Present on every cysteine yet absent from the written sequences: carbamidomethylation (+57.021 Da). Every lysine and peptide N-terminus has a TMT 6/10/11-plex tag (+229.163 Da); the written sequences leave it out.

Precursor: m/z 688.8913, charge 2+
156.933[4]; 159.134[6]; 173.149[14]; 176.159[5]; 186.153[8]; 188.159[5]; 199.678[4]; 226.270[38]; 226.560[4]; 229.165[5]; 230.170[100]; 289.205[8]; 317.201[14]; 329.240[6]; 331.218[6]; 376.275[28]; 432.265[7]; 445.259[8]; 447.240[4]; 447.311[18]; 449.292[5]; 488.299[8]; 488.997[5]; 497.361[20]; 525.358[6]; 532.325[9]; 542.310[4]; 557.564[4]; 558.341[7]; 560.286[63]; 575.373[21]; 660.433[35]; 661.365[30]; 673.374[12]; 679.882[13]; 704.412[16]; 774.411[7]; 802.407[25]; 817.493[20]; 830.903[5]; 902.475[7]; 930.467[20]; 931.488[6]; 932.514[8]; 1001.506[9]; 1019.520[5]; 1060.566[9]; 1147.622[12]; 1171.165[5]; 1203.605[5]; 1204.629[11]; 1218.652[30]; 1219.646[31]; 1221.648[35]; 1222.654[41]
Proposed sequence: SQDLEQAK (99%)
Modified residues: only the fixed ones; Molecular formula: C53[13C]8H103N13[15N]2O20; Error: -2.4 ppm; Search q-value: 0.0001; Protein match: Coiled-coil and C2 domain-containing protein 1B (CC2D1B, Q5T0F9); Residues: 557-564; Species: Homo sapiens; Observed mass: 1375.768 Da
Peak labels: 376.275 (y1), 447.311 (y2), 575.373 (y3), 704.412 (y4), 817.493 (y5), 932.514 (y6), 1060.566 (y7), 317.201 (b1), 445.259 (b2), 560.286 (b3), 673.374 (b4), 802.407 (b5), 930.467 (b6), 1001.506 (b7), 558.341 (y3-NH3), 289.205 (a1), 902.475 (a6), 679.882 (prec-H2O²⁺), 230.170 (tag ion)

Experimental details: Taxon: Homo sapiens. Digestion was done with trypsin. Mass spectrometer: Orbitrap Fusion. Fragmentation method: HCD.